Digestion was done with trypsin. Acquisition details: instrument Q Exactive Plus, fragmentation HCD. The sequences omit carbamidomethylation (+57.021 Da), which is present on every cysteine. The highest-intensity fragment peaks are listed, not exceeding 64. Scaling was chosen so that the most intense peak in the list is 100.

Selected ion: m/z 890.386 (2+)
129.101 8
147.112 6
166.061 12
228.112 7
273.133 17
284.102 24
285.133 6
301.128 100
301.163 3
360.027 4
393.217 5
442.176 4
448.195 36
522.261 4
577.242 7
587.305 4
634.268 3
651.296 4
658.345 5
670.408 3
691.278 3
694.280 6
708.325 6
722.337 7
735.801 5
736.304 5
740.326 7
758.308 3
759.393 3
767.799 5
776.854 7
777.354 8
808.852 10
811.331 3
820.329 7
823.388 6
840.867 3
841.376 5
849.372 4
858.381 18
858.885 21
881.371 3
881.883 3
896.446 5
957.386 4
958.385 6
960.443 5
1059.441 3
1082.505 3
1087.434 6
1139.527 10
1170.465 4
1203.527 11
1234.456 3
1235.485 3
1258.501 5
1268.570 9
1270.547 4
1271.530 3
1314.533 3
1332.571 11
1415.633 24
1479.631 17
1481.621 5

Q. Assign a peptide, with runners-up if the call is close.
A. YHFEGGEHTAEEM[Oxidation]VK - 0.99

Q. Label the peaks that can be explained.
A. 129.101 y1-18, 147.112 y1, 273.133 a2, 285.133 int(HF), 301.128 b2, 393.217 y3, 448.195 b3, 522.261 y4, 577.242 b4, 587.305 y5-64, 634.268 b5, 651.296 y5, 691.278 b6, 694.280 b12^2, 708.325 y13-64^2, 722.337 y6, 740.326 y13^2, 767.799 b13^2, 776.854 y14-64^2, 777.354 y14-64^2 isotope, 808.852 y14^2, 820.329 b7, 823.388 y7, 858.381 precursor-64^2, 858.885 precursor-64^2 isotope, 881.371 precursor-18^2, 881.883 precursor-17^2, 896.446 y8-64, 957.386 b8, 960.443 y8, 1082.505 y10-64, 1139.527 y11-64, 1203.527 y11, 1258.501 b11, 1268.570 y12-64, 1332.571 y12, 1415.633 y13-64, 1479.631 y13